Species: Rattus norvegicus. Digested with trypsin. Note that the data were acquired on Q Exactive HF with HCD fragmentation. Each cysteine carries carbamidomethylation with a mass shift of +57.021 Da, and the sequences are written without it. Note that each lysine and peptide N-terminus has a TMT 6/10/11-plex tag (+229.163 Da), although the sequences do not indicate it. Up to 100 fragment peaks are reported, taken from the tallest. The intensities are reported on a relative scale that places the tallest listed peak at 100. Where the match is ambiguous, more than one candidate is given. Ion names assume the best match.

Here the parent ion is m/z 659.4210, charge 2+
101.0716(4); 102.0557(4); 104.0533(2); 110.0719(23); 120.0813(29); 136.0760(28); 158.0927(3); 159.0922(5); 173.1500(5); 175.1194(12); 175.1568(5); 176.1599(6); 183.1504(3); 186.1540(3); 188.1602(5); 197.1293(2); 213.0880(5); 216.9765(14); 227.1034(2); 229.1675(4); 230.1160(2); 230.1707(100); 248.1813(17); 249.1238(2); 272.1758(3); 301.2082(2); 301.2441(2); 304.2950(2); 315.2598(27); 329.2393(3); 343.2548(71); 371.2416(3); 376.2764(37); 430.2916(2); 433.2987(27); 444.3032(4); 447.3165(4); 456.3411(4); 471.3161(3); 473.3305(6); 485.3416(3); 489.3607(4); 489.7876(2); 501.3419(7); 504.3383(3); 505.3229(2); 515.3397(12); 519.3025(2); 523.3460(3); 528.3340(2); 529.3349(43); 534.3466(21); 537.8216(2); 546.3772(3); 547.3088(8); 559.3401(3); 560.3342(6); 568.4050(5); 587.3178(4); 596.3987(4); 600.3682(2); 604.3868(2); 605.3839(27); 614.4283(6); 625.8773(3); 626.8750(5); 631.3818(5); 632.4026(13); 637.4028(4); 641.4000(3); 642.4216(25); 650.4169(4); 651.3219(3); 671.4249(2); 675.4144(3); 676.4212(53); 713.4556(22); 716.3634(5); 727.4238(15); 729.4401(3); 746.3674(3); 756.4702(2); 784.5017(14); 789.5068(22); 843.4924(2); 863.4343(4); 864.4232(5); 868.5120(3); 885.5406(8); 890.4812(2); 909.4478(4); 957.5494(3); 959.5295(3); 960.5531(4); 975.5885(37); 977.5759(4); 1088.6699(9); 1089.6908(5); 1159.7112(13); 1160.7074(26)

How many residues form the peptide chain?
Length: 8 residues.

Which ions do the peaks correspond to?
376.28 -> y1, 433.30 -> y2, 534.35 -> y3, 605.38 -> y4, 676.42 -> y5, 789.51 -> y6, 975.59 -> y7, 343.25 -> b1, 529.33 -> b2, 642.42 -> b3, 713.46 -> b4, 784.50 -> b5, 885.54 -> b6, 315.26 -> a1, 501.34 -> a2, 614.43 -> a3, 650.42 -> precursor-H2O^2, 230.12 -> int. ATG, 159.09 -> imm W, 230.17 -> intact tag

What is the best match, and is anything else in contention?
- LWIAATGK (99%)